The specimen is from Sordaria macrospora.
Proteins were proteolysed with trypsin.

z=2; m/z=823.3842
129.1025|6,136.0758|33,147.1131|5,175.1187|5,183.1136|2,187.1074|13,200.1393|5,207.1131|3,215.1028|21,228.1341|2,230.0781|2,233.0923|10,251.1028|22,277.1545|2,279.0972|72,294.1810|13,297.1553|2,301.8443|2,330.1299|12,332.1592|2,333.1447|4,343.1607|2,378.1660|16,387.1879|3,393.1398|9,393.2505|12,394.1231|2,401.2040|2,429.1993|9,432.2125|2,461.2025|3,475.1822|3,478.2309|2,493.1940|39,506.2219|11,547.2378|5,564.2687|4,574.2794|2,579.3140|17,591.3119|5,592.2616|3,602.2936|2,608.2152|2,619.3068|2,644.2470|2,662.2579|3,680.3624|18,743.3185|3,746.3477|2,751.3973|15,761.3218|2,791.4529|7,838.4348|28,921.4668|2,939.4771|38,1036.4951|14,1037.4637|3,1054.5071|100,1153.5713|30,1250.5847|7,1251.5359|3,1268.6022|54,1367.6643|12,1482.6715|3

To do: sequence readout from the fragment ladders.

For the precursor at m/z 823.3842 in charge state 2+, the neutral mass is 1644.754 Da.

y ladder (C-terminus first), start = water + proton (19.018):
y1 147.1131: +128.0953 = K
y2 294.1810: +147.0679 = F
y3 393.2505: +99.0695 = V
y? 579.3140: +186.0635 = a gap, perhaps W, or A + D, or E + G
y? 680.3624: +101.0484 = T
y? 751.3973: +71.0349 = A
y? 838.4348: +87.0375 = S
y? 939.4771: +101.0423 = T
y? 1054.5071: +115.0300 = D
y? 1153.5713: +99.0642 = V
y? 1268.6022: +115.0309 = D
y? 1367.6643: +99.0621 = V
Subtracting the last y ion from MH+: 278.10 = a gap, perhaps D + Y, or F + M

For the b series, read from the N-terminus and start from a proton (1.007):
b2 279.0972: +278.0899 = a gap, perhaps D + Y, or F + M, or M + M(+15.99)
b3 378.1660: +99.0688 = V
b4 493.1940: +115.0280 = D
b5 592.2616: +99.0676 = V

What the steps support is [gap 278.0899]VDVDTSAT[gap 186.0635]VFK; they leave the rest open.

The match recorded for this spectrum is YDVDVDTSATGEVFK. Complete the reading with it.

YD weighs 278.090, for the gap of 278.0899.
GE weighs 186.064, for the gap of 186.0635.
Calculated mass 1644.752 Da; observed 1644.754 Da.

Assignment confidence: 99%
Peak identities:
147.1131	y1
294.1810	y2
393.2505	y3
579.3140	y5
680.3624	y6
751.3973	y7
838.4348	y8
939.4771	y9
1054.5071	y10
1153.5713	y11
1268.6022	y12
1367.6643	y13
279.0972	b2
378.1660	b3
493.1940	b4
592.2616	b5
129.1025	y1-H2O
277.1545	y2-NH3
921.4668	y9-H2O
1036.4951	y10-H2O
1250.5847	y12-H2O
475.1822	b4-H2O
251.1028	a2
564.2687	a5
187.1074	int DV-CO
215.1028	int DV
330.1299	int DVD
387.1879	int TGEV
429.1993	int DVDV
136.0758	Y immonium